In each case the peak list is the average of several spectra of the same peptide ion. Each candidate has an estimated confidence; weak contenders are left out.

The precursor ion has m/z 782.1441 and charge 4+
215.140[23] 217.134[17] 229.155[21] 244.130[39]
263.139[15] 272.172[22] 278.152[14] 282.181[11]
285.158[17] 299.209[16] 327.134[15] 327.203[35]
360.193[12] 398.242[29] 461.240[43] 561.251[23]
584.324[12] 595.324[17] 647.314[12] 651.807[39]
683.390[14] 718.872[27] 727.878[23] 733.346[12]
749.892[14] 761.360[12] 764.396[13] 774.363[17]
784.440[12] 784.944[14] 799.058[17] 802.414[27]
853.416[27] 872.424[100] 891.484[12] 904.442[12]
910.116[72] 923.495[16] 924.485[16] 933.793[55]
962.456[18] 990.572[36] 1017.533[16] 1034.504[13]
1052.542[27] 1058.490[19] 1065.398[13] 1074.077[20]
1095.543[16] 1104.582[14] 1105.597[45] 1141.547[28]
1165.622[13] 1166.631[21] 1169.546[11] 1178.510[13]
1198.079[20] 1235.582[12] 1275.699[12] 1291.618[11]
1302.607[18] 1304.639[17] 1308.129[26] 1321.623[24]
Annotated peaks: 244.130 int. VGS, 278.152 y2, 299.209 a4, 327.203 b4, 398.242 b5, 761.360 y19^3+, 764.396 y27^4+, 799.058 y20^3+, 802.414 y13^2+, 853.416 y21^3+, 872.424 y22^3+, 910.116 y23^3+, 933.793 y24^3+, 1141.547 y19^2+, 1198.079 y20^2+, 1308.129 y22^2+
Peptide call: AAALALGYLSEAEFDRWVRPEQMVGSMK
Match probability: 0.90
Modified residues: none
Formula: C139H217N37O41S2
Intensity explained: 38%
Backbone bonds with an ion: 9 of 27

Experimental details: Taxon: Escherichia coli. Fragmented by HCD.